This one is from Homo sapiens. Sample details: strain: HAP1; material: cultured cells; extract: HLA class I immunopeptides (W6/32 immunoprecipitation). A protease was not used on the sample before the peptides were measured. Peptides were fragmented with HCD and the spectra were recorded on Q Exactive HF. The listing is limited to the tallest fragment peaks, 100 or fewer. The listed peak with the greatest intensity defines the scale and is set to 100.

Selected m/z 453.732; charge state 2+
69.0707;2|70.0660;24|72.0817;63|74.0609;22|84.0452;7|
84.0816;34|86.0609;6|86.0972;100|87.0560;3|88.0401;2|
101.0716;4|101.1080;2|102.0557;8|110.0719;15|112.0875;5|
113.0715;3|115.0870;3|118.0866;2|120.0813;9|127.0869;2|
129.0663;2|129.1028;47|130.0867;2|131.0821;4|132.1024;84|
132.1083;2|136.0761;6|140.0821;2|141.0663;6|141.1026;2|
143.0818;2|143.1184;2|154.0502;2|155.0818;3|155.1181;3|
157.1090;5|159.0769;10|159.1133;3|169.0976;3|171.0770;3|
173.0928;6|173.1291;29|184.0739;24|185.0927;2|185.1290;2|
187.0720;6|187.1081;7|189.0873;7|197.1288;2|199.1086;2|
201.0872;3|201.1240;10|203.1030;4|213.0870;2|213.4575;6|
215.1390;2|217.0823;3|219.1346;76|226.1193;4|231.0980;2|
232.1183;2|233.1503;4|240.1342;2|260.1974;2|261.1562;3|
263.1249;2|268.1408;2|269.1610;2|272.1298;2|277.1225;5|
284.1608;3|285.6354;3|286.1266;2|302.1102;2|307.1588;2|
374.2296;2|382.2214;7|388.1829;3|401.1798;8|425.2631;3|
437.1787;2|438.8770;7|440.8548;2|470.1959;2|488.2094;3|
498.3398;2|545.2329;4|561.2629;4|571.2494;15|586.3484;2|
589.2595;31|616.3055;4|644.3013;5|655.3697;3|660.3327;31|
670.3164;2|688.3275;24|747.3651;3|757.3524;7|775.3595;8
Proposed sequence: REDSTVSL
ID confidence: near certain, 98%
Modifications: none; Molecular formula: C36H63N11O16; Intensity explained: 59%; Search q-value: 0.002; Protein match: Dual specificity protein phosphatase 4 (DUSP4, Q13115); Species: Homo sapiens; Order taken from the database: R1-D3
Fragment annotation: {"imm V": 72.0817, "imm T": 74.0609, "imm E-H2O": 84.0452, "imm L/I": 86.0972, "imm D": 88.0401, "imm E": 102.0557, "imm R-NH3": 112.0875, "y1+": 132.1024, "int. VS-CO": 159.1133, "int. VS-H2O": 169.0976, "int. ST-H2O": 171.0770, "int. VS": 187.1081, "int. ST": 189.0873, "y2-H2O+": 201.1240, "y2+": 219.1346, "b2-H2O+": 268.1408, "b5-H2O++": 286.1266, "b7++": 388.1829, "b3+": 401.1798, "b4-H2O+": 470.1959, "b4+": 488.2094, "a5+": 561.2629, "b5-H2O+": 571.2494, "b5+": 589.2595, "a6+": 660.3327, "b6-H2O+": 670.3164, "b6+": 688.3275, "a7+": 747.3651, "b7-H2O+": 757.3524, "b7+": 775.3595}